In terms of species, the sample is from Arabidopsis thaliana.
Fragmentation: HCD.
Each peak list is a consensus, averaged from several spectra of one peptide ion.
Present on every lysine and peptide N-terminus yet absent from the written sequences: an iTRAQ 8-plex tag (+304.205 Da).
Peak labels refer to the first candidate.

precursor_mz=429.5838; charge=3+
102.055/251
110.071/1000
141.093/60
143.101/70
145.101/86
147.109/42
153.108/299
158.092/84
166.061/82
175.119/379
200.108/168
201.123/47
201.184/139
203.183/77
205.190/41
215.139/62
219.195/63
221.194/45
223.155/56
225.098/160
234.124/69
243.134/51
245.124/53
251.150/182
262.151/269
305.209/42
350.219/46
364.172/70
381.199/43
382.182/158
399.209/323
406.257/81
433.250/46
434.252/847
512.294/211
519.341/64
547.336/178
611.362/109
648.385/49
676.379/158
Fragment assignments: 175.119 -> y1 | 262.151 -> y2 | 399.209 -> y3 | 200.108 -> y3++ | 512.294 -> y4 | 611.362 -> y5 | 434.252 -> b1 | 547.336 -> b2 | 676.379 -> b3 | 158.092 -> y1-NH3 | 245.124 -> y2-NH3 | 381.199 -> y3-H2O | 382.182 -> y3-NH3 | 406.257 -> a1 | 519.341 -> a2 | 648.385 -> a3 | 215.139 -> int. LE-CO | 223.155 -> int. IH-CO | 225.098 -> int. HS | 243.134 -> int. LE | 251.150 -> int. IH | 350.219 -> int. VIH | 102.055 -> imm. E | 110.071 -> imm. H | 305.209 -> whole tag
Possible peptides:
#1 ELEVIHSR, near certain
Elemental formula: C49[13C]7H95N16[15N]O17
Calculated mass: 1285.7297 Da
Bonds covered: 7 of 7